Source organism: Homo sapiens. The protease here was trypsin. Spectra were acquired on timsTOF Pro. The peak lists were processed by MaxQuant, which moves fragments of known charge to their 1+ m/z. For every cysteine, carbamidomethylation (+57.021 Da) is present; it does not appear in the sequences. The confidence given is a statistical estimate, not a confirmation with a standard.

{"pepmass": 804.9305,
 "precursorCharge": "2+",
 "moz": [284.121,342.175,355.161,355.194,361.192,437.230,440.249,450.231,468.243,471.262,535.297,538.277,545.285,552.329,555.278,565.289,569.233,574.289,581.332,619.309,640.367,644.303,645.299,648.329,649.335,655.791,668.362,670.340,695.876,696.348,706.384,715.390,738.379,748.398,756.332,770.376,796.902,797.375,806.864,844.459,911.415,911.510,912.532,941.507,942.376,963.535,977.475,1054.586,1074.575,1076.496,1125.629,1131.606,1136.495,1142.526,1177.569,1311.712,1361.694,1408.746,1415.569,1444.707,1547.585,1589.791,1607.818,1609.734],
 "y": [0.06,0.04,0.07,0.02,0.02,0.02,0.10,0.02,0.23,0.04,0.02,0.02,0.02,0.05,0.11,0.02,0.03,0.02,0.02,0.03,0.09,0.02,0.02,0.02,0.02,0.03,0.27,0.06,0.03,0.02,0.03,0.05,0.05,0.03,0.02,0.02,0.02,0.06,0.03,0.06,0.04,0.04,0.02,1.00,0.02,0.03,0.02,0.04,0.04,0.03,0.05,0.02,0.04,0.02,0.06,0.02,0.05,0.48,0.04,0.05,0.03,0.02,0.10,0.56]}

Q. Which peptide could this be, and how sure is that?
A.
- LSPGEALPPVSQAGTGK - high, 99%

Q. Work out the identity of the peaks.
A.
ion	m/z
y7	648.329
y9	844.459
y10	941.507
y10^2	471.262
y11	1054.586
y12	1125.629
y14	1311.712
y15	1408.746
y16^2	748.398
b4	355.194
b6	555.278
b7	668.362
y15-H2O^2	695.876
y15-NH3^2	696.348
a7	640.367
internal PGEA	355.161
internal PGEAL	468.243

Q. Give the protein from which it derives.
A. Tensin-2 (TNS2, Q63HR2), residues 940 to 956.